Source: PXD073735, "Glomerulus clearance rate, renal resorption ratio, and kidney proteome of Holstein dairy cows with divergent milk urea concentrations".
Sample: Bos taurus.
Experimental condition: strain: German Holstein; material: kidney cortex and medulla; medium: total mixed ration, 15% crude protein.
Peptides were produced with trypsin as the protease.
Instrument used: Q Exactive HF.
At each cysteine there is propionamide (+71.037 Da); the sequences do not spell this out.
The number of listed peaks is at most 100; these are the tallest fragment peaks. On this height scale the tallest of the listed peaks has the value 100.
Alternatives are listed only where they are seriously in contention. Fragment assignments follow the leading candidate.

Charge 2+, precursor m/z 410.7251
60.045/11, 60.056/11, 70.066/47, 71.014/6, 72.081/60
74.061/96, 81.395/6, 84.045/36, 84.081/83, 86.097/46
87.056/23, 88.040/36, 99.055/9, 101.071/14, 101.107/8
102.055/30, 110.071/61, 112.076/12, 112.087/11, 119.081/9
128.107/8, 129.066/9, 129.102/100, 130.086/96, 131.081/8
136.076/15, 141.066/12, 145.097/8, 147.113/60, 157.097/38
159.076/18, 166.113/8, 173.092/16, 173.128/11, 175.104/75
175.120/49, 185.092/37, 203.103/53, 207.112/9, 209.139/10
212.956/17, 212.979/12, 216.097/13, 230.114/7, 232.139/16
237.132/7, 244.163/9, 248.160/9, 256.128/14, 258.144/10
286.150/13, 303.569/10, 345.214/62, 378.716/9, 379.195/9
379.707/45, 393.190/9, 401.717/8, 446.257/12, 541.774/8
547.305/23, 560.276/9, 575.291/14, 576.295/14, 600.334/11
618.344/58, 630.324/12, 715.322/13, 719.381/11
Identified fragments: y1 +K = 147.113, y2 +T = 248.160, y3 +P = 345.214, y4 +T = 446.257, y5 +T = 547.305, y6 +A = 618.344, y7 +T = 719.381, b2 +TT = 203.103, y1-H2O = 129.102, y1-NH3 = 130.086, y6-H2O = 600.334, b2-H2O = 185.092, b3-H2O = 256.128, a1 = 74.061, a2 = 175.104, p-H2O++ = 401.717, immonium P = 70.066, immonium K-NH3 = 84.081, immonium K = 101.107
Best hit: TTATTPTK
Chance of being right: 0.99
Error: +2.3 ppm; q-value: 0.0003; Protein match: Synaptopodin (SYNPO, E1BA93); Position in protein: 456-463